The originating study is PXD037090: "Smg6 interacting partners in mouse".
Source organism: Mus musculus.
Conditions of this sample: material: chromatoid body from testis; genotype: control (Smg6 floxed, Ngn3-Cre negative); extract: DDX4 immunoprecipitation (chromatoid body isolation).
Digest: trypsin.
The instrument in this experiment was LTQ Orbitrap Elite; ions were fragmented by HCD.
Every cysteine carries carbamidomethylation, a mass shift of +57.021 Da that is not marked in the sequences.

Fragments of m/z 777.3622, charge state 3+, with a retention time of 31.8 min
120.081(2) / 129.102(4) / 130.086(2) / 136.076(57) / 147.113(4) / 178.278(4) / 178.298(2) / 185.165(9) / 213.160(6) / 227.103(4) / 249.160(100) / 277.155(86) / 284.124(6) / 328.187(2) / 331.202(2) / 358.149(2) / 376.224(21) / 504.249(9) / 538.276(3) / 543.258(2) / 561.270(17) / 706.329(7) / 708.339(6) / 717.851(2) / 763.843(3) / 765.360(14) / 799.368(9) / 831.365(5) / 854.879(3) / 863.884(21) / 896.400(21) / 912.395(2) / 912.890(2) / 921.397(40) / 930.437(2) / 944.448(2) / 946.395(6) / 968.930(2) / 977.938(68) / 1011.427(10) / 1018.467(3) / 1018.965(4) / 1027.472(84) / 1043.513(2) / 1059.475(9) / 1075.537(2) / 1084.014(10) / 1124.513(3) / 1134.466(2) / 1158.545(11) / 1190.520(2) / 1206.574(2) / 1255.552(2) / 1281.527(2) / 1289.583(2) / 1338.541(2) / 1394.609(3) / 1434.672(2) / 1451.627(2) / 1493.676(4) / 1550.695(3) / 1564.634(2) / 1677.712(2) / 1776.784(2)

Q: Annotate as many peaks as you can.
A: y(1)+ 147.113 | y(4)+ 504.249 | y(5)+ 561.270 | y(6)+ 708.339 | y(7)+ 765.360 | y(8)+ 896.400 | y(9)+ 1011.427 | y(10)+ 1124.513 | y(11)+ 1255.552 | y(12)++ 706.329 | y(13)++ 763.843 | y(14)++ 799.368 | y(15)++ 863.884 | y(16)++ 921.397 | y(17)++ 977.938 | y(18)++ 1027.472 | y(19)++ 1084.014 | b(2)+ 277.155 | b(3)+ 376.224 | b(9)+ 1075.537 | b(9)++ 538.276 | b(10)+ 1206.574 | b(12)++ 717.851 | y(1)-H2O+ 129.102 | y(1)-NH3+ 130.086 | y(5)-H2O+ 543.258 | y(15)-H2O++ 854.879 | y(16)-H2O++ 912.395 | y(16)-NH3++ 912.890 | y(17)-H2O++ 968.930 | y(18)-NH3++ 1018.965 | b(18)-NH3++ 1018.467 | a(2)+ 249.160 | internal LV-CO 185.165 | internal LV 213.160 | internal PE 227.103 | internal GPE 284.124 | internal VLD 328.187 | imm(F) 120.081 | imm(Y) 136.076

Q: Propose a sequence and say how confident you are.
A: YLVLDEADRMLDMGFGPEMK
Match confidence: high

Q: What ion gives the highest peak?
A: m/z 249.160 is labelled a(2)+, which refers to the first 2 residues (YL), charge 1+, minus CO.

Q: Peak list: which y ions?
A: y1, y4, y5, y6, y7, y8, y9, y10, y11, y12, y13, y14, y15, y16, y17, y18 and y19.

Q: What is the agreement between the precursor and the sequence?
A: The calculated m/z is 777.3670, so the error is -6.2 ppm.

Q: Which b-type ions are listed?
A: b2, b3, b9, b10 and b12.